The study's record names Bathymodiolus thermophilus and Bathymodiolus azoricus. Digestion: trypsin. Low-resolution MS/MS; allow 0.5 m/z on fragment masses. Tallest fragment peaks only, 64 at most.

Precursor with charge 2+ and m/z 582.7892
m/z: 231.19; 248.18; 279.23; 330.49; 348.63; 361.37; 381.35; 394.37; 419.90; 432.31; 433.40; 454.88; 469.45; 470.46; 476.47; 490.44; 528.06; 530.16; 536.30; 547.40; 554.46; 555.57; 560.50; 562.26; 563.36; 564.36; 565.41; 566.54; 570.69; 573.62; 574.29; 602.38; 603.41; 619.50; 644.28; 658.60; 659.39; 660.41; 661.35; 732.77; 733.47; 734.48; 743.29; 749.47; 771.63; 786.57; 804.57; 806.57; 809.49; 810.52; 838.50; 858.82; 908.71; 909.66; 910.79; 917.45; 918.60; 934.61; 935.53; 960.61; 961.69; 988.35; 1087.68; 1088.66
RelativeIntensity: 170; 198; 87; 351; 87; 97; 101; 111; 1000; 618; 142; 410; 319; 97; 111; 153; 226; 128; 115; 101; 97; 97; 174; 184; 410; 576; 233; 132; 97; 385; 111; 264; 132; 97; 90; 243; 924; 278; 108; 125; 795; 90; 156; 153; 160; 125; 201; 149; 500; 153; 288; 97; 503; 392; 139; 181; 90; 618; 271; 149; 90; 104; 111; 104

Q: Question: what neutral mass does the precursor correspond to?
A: The calculation (m/z − 1.00728) × 2 returns 1163.564 Da.

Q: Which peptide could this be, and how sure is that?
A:
1. VMQGFGIALDN, near certain

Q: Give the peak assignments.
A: [(231.19, "b2"), (248.18, "y2"), (361.37, "y3"), (432.31, "y4"), (433.40, "y4 isotope"), (563.36, "b5"), (573.62, "prec-H2O++"), (602.38, "y6 or b6-H2O"), (733.47, "b7"), (734.48, "b7 isotope"), (749.47, "y7"), (786.57, "b8-H2O"), (804.57, "b8"), (806.57, "y8"), (917.45, "b9 or y9-NH3"), (934.61, "y9"), (935.53, "y9 isotope")]

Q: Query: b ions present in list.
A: b2, b5, b7 and b8.